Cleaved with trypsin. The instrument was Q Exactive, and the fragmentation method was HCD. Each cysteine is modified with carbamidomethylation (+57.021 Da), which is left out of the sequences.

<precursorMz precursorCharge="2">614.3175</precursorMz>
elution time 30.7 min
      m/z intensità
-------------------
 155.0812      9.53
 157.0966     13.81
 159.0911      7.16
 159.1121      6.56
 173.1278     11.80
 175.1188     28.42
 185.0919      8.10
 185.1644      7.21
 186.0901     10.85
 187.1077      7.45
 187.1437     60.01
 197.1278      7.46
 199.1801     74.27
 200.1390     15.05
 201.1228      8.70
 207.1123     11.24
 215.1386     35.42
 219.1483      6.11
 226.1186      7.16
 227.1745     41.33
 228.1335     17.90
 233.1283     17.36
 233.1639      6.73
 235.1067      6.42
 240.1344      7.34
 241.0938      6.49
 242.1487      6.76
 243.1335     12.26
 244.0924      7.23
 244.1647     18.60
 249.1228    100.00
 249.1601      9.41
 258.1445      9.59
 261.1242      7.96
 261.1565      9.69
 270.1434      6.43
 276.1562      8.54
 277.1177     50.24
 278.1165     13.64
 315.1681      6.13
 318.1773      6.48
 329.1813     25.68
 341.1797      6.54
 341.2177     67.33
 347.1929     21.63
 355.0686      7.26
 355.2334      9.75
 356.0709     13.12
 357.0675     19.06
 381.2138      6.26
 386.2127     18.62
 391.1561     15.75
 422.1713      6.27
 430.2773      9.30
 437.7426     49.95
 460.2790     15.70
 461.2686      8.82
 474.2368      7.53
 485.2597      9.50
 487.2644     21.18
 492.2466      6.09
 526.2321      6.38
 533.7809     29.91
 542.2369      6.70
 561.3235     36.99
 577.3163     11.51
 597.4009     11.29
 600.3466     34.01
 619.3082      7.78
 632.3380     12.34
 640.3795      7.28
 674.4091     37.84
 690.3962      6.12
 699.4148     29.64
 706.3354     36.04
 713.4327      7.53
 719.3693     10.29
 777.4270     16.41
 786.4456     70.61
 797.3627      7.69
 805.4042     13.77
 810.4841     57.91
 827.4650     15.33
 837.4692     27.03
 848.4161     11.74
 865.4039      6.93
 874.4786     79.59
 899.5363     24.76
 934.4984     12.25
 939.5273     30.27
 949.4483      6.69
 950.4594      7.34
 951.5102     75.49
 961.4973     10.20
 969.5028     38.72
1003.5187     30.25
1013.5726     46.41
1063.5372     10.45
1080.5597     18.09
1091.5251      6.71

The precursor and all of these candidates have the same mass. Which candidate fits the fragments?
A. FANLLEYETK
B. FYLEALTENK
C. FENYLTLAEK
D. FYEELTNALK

Candidate C: FENYLTLAEK.

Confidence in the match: near certain
Interpreted peaks:
  249.1228 a2+
  258.1445 y2-H2O+
  276.1562 y2+
  277.1177 b2+
  329.1813 y3-H2O+
  347.1929 y3+
  391.1561 b3+
  460.2790 y4+
  492.2466 internal NYLT
  561.3235 y5+
  674.4091 y6+
  837.4692 y7+
  934.4984 y8-NH3+
  951.5102 y8+
  1063.5372 y9-NH3+
  1080.5597 y9+